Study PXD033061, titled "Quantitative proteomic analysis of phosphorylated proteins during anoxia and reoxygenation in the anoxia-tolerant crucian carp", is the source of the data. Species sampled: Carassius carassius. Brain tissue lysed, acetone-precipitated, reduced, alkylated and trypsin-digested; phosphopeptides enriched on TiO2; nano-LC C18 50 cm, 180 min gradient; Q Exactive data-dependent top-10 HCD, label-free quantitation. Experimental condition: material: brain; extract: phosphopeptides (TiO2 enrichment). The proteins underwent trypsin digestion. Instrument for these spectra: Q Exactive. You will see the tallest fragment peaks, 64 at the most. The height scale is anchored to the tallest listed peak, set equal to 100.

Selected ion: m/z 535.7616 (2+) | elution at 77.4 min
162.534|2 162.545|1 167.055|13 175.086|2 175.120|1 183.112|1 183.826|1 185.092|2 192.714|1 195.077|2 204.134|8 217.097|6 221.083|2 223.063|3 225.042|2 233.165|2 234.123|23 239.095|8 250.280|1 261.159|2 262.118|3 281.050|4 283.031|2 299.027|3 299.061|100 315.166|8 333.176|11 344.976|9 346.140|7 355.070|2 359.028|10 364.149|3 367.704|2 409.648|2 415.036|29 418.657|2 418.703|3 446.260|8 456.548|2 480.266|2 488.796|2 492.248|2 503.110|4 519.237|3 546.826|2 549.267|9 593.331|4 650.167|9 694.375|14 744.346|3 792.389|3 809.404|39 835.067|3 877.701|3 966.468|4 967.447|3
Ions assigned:
  809.404 y7
  234.123 a2
  694.375 y6
  333.176 y3
  446.260 y4
  315.166 y3-H2O
  204.134 y2
  346.140 FDT-H2O internal
  593.331 y5
  262.118 b2
  364.149 FDT internal
Possible identities:
- NFDTFIEGK | 0.99
PTMs: none
Formula: C49H71N11O16
Error: +0.6 ppm
Share of listed intensity explained: 32%
Order not shown by the fragments: N1-F2, G8-K9